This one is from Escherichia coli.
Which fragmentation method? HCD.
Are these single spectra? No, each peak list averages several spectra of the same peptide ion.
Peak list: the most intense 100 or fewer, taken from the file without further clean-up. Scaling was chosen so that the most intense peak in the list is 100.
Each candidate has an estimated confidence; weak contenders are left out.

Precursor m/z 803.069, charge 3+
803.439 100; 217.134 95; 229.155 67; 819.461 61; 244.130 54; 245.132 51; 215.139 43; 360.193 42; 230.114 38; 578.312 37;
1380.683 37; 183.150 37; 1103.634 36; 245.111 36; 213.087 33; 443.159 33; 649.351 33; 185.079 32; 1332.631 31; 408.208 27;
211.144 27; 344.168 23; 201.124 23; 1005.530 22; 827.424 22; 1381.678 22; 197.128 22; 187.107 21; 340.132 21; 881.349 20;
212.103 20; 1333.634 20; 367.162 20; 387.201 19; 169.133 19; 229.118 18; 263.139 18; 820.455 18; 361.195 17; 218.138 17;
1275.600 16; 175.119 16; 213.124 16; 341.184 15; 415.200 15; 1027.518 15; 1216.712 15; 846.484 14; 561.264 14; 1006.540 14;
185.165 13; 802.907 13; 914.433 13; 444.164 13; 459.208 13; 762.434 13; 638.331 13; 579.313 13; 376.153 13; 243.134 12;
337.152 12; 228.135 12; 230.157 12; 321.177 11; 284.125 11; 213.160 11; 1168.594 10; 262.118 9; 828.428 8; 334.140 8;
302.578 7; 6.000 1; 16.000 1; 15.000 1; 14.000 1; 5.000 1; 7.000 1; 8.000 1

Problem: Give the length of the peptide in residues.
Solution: Residue count: 22.

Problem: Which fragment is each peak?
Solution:
| m/z | ion |
|---|---|
| 321.177 | y3 |
| 334.140 | b3 |
| 376.153 | PDY internal |
| 408.208 | y4 |
| 415.200 | b4-18 |
| 561.264 | b5 |
| 578.312 | y6 |
| 579.313 | y6 iso1 |
| 649.351 | y7 |
| 762.434 | y8 |
| 819.461 | y9 |
| 820.455 | y9 iso1 |
| 914.433 | b8 |
| 1005.530 | y10 |
| 1006.540 | y10 iso1 |
| 1027.518 | b9 |
| 1168.594 | y11 |
| 1380.683 | y13 |
| 1381.678 | y13 iso1 |

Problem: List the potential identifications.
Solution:
#1 EFGVQPQQLPDYWGLAGISSSK (99%)